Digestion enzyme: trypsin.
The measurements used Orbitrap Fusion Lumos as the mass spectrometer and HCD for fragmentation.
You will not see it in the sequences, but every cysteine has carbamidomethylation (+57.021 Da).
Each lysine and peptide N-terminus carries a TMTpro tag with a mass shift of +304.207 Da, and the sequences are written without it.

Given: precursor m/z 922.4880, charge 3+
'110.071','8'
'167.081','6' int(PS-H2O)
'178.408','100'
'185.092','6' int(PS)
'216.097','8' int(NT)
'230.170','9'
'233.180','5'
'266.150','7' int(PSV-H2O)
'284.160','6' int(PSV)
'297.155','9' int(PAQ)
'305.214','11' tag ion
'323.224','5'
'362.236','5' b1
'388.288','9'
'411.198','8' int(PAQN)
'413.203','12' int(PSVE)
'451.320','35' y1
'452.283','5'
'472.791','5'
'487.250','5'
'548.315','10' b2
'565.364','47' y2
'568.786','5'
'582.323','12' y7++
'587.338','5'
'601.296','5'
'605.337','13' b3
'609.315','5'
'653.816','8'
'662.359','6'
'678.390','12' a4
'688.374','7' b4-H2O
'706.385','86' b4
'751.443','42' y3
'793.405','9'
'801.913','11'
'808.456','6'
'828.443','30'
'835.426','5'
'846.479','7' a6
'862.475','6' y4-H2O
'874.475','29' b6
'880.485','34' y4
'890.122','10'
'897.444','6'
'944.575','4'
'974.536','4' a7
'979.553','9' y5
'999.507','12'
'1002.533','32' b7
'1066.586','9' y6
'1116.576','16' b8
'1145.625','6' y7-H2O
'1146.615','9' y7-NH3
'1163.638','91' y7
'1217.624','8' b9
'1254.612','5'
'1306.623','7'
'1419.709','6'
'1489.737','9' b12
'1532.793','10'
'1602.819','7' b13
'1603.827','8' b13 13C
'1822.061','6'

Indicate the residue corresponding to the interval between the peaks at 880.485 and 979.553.
The gap comes to 99.068. The residue that fits is valine (V), residue mass 99.068.

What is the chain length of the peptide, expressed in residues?
20 amino acid residues.

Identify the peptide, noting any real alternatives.
GWGTPAQNTGTNLPSVEWNK
P(correct): 0.99
Alternatives: none

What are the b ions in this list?
b1, b2, b3, b4, b6, b7, b8, b9, b12 and b13.

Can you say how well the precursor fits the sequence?
Expected m/z 922.4883; deviation -0.3 ppm.

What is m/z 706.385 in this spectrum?
The peak at m/z 706.385 is the ion b4, which here means the first 4 residues (GWGT), charge 1+.

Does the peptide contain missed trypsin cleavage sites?
It has none.